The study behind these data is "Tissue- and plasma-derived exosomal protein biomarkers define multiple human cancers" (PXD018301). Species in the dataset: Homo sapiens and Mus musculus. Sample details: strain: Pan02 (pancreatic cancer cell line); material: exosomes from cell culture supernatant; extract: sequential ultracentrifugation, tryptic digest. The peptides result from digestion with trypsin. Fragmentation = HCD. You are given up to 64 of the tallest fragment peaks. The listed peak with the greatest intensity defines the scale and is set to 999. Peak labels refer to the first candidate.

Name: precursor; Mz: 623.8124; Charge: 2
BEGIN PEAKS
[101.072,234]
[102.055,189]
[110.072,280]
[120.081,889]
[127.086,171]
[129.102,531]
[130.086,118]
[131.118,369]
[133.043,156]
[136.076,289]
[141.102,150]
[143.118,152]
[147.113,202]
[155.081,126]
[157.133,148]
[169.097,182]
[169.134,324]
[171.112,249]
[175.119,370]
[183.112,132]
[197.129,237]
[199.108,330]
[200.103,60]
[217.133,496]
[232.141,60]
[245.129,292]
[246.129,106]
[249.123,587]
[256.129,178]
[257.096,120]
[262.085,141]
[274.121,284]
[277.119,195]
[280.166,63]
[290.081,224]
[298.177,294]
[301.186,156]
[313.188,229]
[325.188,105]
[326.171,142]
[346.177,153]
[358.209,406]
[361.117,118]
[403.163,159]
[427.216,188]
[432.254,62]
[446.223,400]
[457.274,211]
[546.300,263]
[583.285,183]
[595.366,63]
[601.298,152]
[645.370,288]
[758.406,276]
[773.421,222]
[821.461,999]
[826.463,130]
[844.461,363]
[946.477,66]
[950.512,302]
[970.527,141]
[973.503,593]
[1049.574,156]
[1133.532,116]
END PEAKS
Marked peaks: 101.072: imm Q; 102.055: imm E; 133.043: imm C(cam); 175.119: y1; 232.141: y2; 246.129: a2; 274.121: b2; 403.163: b3; 432.254: y4; 546.300: y5; 645.370: y6; 773.421: y7; 844.461: y8; 973.503: y9; 1133.532: y10
Best hit: IC(+57.02)EAQVNSLGR (99%)
Mods: carbamidomethylation on C2; Molecular formula: C50H87N17O18S; Theoretical neutral mass: 1245.6136 Da; Intensity explained: 22%; Bonds covered: 9 of 10; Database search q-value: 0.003; Observed mass: 1245.610 Da; Peptide ends: one end was not made by the enzyme; Stretches of unproven order: S8-L9